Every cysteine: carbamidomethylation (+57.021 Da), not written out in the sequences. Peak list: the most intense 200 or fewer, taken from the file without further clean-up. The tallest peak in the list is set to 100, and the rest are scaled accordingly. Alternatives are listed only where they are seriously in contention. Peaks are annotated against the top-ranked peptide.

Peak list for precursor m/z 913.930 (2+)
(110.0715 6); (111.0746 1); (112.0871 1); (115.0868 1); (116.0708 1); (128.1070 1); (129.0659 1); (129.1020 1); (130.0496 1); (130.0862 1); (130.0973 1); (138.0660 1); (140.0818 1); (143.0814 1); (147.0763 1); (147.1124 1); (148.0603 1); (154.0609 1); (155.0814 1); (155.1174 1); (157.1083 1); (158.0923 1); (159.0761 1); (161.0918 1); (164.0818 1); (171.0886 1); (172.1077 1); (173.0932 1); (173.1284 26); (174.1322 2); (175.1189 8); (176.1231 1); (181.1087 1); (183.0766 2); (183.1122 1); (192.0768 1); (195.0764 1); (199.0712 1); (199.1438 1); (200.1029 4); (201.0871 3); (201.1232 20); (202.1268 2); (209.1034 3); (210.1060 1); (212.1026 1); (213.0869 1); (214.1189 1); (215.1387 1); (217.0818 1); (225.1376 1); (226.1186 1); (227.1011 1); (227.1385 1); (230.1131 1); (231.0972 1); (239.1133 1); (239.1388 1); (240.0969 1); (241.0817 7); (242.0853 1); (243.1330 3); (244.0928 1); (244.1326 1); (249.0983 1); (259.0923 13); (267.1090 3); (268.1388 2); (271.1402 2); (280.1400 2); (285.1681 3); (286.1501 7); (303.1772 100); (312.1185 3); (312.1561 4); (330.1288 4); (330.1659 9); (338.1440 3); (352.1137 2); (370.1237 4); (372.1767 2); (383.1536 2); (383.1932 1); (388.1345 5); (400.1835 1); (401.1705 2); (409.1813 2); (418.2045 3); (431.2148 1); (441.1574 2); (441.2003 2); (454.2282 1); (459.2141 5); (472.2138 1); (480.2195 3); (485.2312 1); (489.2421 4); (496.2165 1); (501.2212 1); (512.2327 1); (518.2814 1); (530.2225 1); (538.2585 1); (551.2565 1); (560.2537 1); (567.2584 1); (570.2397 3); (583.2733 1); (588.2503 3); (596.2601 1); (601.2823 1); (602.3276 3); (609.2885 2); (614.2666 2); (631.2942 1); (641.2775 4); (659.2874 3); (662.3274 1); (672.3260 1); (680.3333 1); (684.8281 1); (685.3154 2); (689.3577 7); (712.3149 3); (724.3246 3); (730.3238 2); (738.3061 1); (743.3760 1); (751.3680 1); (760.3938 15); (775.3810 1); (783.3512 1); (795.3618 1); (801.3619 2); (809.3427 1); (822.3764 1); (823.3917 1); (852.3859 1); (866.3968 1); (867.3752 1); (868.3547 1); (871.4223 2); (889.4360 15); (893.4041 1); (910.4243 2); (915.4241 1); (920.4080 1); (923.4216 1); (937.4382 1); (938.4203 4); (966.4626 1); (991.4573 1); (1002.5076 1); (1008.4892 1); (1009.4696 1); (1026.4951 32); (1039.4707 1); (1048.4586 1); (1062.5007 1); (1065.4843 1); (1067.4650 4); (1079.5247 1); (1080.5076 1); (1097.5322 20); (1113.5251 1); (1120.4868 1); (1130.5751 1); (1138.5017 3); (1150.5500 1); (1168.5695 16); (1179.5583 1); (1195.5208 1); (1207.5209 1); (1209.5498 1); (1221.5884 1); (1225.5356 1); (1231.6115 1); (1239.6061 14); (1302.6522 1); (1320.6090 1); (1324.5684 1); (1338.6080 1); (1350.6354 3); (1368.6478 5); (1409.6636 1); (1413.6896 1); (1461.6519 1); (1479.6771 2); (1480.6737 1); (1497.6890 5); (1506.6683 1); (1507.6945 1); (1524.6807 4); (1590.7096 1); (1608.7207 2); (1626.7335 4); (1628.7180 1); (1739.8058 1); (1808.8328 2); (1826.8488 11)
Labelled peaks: 110.0715 Imm-H | 111.0746 Imm-H isotope | 112.0871 Imm-R-NH3 | 115.0868 AA-CO internal | 143.0814 AA internal | 157.1083 y1-H2O | 158.0923 y1-NH3 | 159.0761 AS internal | 173.0932 EA-CO internal | 173.1284 a2 | 174.1322 a2 isotope | 175.1189 y1 | 176.1231 y1 isotope | 181.1087 AH-CO internal | 183.0766 EA-H2O internal | 183.1122 b2-H2O | 201.0871 EA internal | 201.1232 b2 | 202.1268 b2 isotope | 209.1034 AH internal | 210.1060 AH internal isotope | 214.1189 AAA internal | 215.1387 LE-CO internal | 231.0972 EE-CO internal | 239.1133 HE-CO internal | 241.0817 EE-H2O internal | 242.0853 EE-H2O internal isotope | 243.1330 LE internal | 244.0928 DQ internal | 249.0983 HE-H2O internal | 259.0923 EE internal | 267.1090 HE internal | 280.1400 AAH internal | 285.1681 y2-H2O | 286.1501 y2-NH3 | 303.1772 y2 | 312.1185 EEA-H2O internal | 312.1561 b3-H2O | 330.1288 EEA internal | 330.1659 b3 | 338.1440 AHE internal | 370.1237 EEE-H2O internal | 372.1767 LEE internal | 388.1345 EEE internal | 409.1813 AAHE internal | 418.2045 y3 | 441.2003 b4-H2O | 472.2138 y4-NH3 | 489.2421 y4 | 501.2212 LEEE internal | 560.2537 a5 | 570.2397 b5-H2O | 588.2503 b5 | 602.3276 y5 | 631.2942 a6 | 641.2775 b6-H2O | 659.2874 b6 | 672.3260 y6-NH3 | 684.8281 y13++ | 689.3577 y6 | 712.3149 b7-H2O | 730.3238 b7 | 760.3938 y7 | 783.3512 b8-H2O | 801.3619 b8 | 871.4223 y8-H2O | 889.4360 y8 | 910.4243 a9 | 920.4080 b9-H2O | 938.4203 b9 | 1008.4892 y9-H2O | 1009.4696 y9-NH3 | 1026.4951 y9 | 1039.4707 a10 | 1067.4650 b10 | 1079.5247 y10-H2O | 1080.5076 y10-NH3 | 1097.5322 y10 | 1120.4868 b11-H2O | 1138.5017 b11 | 1150.5500 y11-H2O | 1168.5695 y11 | 1207.5209 b12-H2O | 1221.5884 y12-H2O | 1225.5356 b12 | 1239.6061 y12 | 1320.6090 b13-H2O | 1338.6080 b13 | 1350.6354 y13-H2O | 1368.6478 y13 | 1409.6636 b14 | 1479.6771 y14-H2O | 1480.6737 y14-H2O isotope | 1497.6890 y14 | 1506.6683 b15-H2O | 1524.6807 b15 | 1608.7207 y15-H2O | 1626.7335 y15 | 1739.8058 y16 | 1826.8488 p
Match: SLEEEAAAHEASLADQR, 99%
Mods: none
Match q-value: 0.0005
Observed mass: 1825.845 Da
Order not fixed by the main ion series: none

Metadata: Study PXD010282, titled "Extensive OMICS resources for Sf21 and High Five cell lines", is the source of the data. The study's record names Spodoptera frugiperda and Trichoplusia ni. Protein cleavage by trypsin. Note that fragments of known charge are reported as if singly charged.